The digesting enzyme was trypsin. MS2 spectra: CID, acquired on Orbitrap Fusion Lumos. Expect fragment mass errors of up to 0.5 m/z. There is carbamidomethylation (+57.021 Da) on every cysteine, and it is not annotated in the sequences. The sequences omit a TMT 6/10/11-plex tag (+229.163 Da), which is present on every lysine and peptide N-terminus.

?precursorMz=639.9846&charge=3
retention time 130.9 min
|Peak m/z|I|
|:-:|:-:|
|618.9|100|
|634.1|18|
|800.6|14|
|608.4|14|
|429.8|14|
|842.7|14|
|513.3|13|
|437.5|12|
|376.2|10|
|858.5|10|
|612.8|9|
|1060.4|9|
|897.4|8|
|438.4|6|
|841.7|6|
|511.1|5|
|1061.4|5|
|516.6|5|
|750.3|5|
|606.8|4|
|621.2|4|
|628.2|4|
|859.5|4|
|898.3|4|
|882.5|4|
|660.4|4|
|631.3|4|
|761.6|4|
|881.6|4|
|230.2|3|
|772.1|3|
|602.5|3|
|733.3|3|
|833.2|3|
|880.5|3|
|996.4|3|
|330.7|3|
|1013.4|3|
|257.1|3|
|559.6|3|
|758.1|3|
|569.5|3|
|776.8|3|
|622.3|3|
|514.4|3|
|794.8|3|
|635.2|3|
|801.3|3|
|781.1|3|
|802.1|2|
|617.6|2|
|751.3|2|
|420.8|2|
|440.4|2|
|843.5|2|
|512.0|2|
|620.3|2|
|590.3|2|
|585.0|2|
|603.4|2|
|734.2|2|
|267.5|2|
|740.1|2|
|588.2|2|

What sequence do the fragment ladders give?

The precursor sits at m/z 639.9846 with charge 3+, so the neutral mass is 1916.932 Da.

y ions: C-terminus first, starting mass water plus a proton (19.018):
y1 376.2: +357.2 = K(+229.16)
y2 513.3: +137.1 = H
y3 660.4: +147.1 = F
y4 761.6: +101.2 = T
y5 858.5: +96.9 = P
The gap from the last y ion to the whole peptide (MH+) is 1059.4, which corresponds to a stretch of undetermined residues

b series read N-terminus first; origin at a proton (1.007):
b? 750.3: +749.3 = a mass that would fit K(+229.16) + Y, after taking off the terminal +229.16
b? 897.4: +147.1 = tentatively F, or M(+15.99)
b? 1060.4: +163.0 = Y

Result: [749.3 Da][147.1 Da]YPTFHK, incomplete where a mass is shown.

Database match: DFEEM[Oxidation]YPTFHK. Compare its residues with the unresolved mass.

749.3 = [TMT6plex]-DFEE (calculated 749.343)
147.1 = M[Oxidation] (calculated 147.035)
Peptide mass: 1916.938 Da (calculated).

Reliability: high, 99%
Interpreted peaks: 330.7 y3++, 376.2 y1, 429.8 y5++, 513.3 y2, 514.4 y2 isotope, 585.0 y7++, 634.1 prec-H2O+++, 660.4 y3, 750.3 b4, 751.3 b4 isotope, 761.6 y4, 858.5 y5, 859.5 y5 isotope, 897.4 b5, 898.3 b5 isotope, 1060.4 b6, 1061.4 b6 isotope